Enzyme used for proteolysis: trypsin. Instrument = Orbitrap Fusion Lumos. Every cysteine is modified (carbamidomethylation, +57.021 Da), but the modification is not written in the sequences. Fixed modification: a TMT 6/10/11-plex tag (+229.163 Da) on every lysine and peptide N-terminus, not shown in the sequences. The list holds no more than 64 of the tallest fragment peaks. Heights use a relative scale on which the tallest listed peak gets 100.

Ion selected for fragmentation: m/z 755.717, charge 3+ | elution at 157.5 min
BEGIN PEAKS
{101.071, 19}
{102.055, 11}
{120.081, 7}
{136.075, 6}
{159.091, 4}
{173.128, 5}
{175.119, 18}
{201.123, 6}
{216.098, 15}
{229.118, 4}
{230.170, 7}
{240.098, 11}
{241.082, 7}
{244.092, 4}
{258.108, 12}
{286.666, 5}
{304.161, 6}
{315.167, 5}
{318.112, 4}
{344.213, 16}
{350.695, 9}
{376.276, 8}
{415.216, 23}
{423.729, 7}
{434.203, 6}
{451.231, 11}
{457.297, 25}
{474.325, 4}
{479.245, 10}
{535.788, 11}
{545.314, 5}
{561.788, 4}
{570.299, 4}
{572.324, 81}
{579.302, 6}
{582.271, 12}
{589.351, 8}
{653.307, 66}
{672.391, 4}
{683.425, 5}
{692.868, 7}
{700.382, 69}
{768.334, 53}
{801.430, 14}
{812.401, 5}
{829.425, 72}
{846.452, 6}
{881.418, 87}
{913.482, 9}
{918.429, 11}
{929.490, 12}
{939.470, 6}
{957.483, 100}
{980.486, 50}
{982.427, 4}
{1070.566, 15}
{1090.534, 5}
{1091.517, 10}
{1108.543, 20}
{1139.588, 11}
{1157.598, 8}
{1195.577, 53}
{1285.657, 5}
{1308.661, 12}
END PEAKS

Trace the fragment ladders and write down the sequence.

From precursor m/z 755.717 and charge 3+, the neutral mass comes to 2264.129 Da.

For the y series, read from the C-terminus and start from water plus a proton (19.018):
y1 175.119: +156.101 = R
y2 304.161: +129.042 = E
y3 451.231: +147.070 = F
y4 582.271: +131.040 = M
y5 653.307: +71.036 = A
y6 768.334: +115.027 = D
y7 881.418: +113.084 = L/I
y8 980.486: +99.068 = V
y9 1108.543: +128.057 = Q
y10 1195.577: +87.034 = S
y11 1308.661: +113.084 = L/I
From the final y ion to the full peptide (MH+): 956.48 = a stretch that the mass alone does not identify

In the b series, reading runs from the N-terminus and begins at a proton (1.007):
b1 344.213: +343.206 = N with the terminal +229.16
b2 457.297: +113.084 = L/I
b3 572.324: +115.027 = D
b4 700.382: +128.058 = Q
b5 829.425: +129.043 = E
b6 957.483: +128.058 = Q
b7 1070.566: +113.083 = L/I
b8 1157.598: +87.032 = S
b9 1285.657: +128.059 = Q

matched_peptide = NLDQEQLSQVLDAMFER; calculated_mass = 2264.131 Da. The steps do not tell L from I, so the letters chosen there are not shown by the ladders.

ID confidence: 99%
Peak labels:
101.07 imm. Q
102.06 imm. E
120.08 imm. F
173.13 int(LS-CO)
175.12 y1
201.12 int(LS)
216.10 int(SQ)
229.12 int(LD)
230.17 cleaved tag
240.10 int(QE-H2O)
244.09 int(DQ)
258.11 int(QE)
304.16 y2
315.17 int(SQV)
318.11 int(DAM)
344.21 b1
434.20 y3-NH3
451.23 y3
457.30 b2
572.32 b3
582.27 y4
653.31 y5
672.39 a4
700.38 b4
768.33 y6
801.43 a5
812.40 b5-NH3
829.43 b5
881.42 y7
929.49 a6
939.47 b6-H2O
957.48 b6
980.49 y8
1070.57 b7
1090.53 y9-H2O
1091.52 y9-NH3
1108.54 y9
1139.59 b8-H2O
1157.60 b8
1195.58 y10
1285.66 b9
1308.66 y11